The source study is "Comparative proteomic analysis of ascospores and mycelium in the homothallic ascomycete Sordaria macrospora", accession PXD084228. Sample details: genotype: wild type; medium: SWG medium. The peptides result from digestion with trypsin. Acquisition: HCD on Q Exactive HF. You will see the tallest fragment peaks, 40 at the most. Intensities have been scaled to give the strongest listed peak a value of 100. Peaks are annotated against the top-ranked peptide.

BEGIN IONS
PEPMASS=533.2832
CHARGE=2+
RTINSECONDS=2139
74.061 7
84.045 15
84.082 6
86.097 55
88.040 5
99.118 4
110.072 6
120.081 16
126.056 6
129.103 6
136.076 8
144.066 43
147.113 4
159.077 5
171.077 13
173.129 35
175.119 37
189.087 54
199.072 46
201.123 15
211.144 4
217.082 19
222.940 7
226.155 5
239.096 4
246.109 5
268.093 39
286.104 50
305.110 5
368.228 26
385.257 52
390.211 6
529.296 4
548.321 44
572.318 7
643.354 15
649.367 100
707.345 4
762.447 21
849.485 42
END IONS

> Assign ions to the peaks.
y1 +R = 175.119 | y3 +PL = 385.257 | y4 +Y = 548.321 | y5 +T = 649.367 | y6 +L = 762.447 | y7 +S = 849.485 | b2 +DT = 217.082 | y3-NH3 = 368.228 | b2-H2O = 199.072 | b3-H2O = 286.104 | a1 = 88.040 | a2 = 189.087 | internal-SL-CO = 173.129 | internal-SL = 201.123 | internal-PL = 211.144 | imm(T) = 74.061 | imm(L/I) = 86.097 | imm(Y) = 136.076

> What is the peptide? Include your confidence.
DTSLTYPLR [confident, 99%]

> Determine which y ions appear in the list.
y1, y3, y4, y5, y6 and y7.